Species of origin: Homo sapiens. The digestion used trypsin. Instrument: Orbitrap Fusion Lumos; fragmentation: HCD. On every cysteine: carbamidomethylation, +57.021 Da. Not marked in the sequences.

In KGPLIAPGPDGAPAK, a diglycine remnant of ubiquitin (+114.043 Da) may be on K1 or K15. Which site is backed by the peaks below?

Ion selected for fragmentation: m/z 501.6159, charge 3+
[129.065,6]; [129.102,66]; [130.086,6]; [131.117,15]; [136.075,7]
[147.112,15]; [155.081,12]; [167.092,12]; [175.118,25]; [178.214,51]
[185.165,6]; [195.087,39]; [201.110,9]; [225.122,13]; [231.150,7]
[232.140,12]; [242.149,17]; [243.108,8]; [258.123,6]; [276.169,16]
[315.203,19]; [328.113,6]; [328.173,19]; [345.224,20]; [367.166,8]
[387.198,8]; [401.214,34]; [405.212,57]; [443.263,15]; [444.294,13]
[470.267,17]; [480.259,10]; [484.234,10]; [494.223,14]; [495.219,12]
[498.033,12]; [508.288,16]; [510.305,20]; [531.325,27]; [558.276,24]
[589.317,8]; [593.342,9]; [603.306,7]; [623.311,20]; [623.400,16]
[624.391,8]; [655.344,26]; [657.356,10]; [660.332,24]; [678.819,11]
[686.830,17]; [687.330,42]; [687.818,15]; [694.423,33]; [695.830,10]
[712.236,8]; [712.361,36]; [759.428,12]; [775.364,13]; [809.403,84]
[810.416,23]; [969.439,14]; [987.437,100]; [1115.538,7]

K1, not K15, is consistent with y9++ at 405.212, y8 at 712.361 and y9 at 809.403. The position is K1, as in K[GG]GPLIAPGPDGAPAK.

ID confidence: confident
Peaks accounted for: [(147.112, "y1"), (315.203, "y3"), (443.263, "y5"), (655.344, "y7"), (328.173, "y7++"), (712.361, "y8"), (809.403, "y9"), (405.212, "y9++"), (510.305, "b4"), (694.423, "b6"), (129.102, "y1-H2O"), (130.086, "y1-NH3"), (593.342, "y13-H2O++"), (495.219, "internal PGPDGA")]
Probable co-eluting peptide: IQFKPDDGTTPER (3+, m/z 501.92): y1 175.118, b2 242.149, y3 401.214, y5 603.306, y6 660.332, y9 987.437, y10 1115.538